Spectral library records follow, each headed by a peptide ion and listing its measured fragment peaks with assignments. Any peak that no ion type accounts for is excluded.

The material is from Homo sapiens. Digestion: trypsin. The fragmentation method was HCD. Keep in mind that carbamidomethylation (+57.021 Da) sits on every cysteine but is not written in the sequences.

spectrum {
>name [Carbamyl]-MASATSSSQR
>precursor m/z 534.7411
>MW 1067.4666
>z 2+
#m/z;abundance %;assignment
101.07;9;Imm-Q
104.05;43;Imm-M
147.06;40;a1
159.08;9;internal-AS
175.05;100;b1
175.12;15;y1
246.09;46;b2
315.11;31;b3-H2O
333.12;13;b3
386.15;25;b4-H2O
390.21;7;y3
403.19;14;y8-H2O^2
438.71;7;y9-H2O^2
477.24;16;y4
564.27;46;y5
665.32;78;y6
718.35;5;y7-H2O
736.36;36;y7
805.38;11;y8-H2O
823.39;59;y8
876.42;11;y9-H2O
894.43;57;y9
}
Confidence: almost certain, 99%

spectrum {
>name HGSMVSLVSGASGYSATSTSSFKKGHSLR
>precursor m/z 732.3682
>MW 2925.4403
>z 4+
#m/z;abundance %;assignment
136.08;20;Imm-Y
175.12;9;y1
216.10;9;internal-SGA
347.67;27;b7-H2O^2
356.68;11;b7^2
406.21;28;b8^2
440.72;10;b9-H2O^2
449.72;11;b9^2
450.23;10;internal-SSFK
469.23;25;b10-H2O^2
512.23;20;b5
569.32;19;y5
581.25;38;b6-H2O
599.26;41;b6
667.86;9;y12^2
684.35;9;a7
694.34;27;b7-H2O
697.41;15;y6
712.34;100;b7
718.39;29;y13^2
753.90;20;y14^2
797.42;63;y15^2
811.42;32;b8
825.51;10;y7
878.95;29;y16^2
907.47;66;y17^2
950.98;68;y18^2
951.48;93;y18^2 M+1
955.47;12;b10
986.50;17;y19^2
1015.01;40;y20^2
1026.51;10;b11
1049.53;12;y21-H2O^2
1058.53;69;y21^2
1146.64;9;y10
1334.72;9;y12
}
Confidence: almost certain, 99%

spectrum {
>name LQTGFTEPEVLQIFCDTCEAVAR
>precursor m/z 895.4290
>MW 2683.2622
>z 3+
#m/z;abundance %;assignment
101.07;21;Imm-Q
120.08;91;Imm-F
175.12;52;y1
225.12;16;b2-NH3
227.10;32;internal-EP
242.15;90;b2
246.16;79;y2
308.10;13;internal-FC
326.17;37;b3-NH3
345.22;24;y3
416.26;29;y4
439.25;13;internal-PEVL
545.30;14;y5
547.29;19;b5
567.31;41;internal-PEVLQ
614.75;15;y10^2
705.33;25;y6
759.36;22;b7-H2O
760.35;19;b7-NH3
777.38;27;b7
806.38;50;y7
921.41;72;y8
1003.48;28;b9
1081.44;94;y9
1102.54;37;b10
1228.51;100;y10
1341.60;31;y11
}
Confidence: almost certain, 99%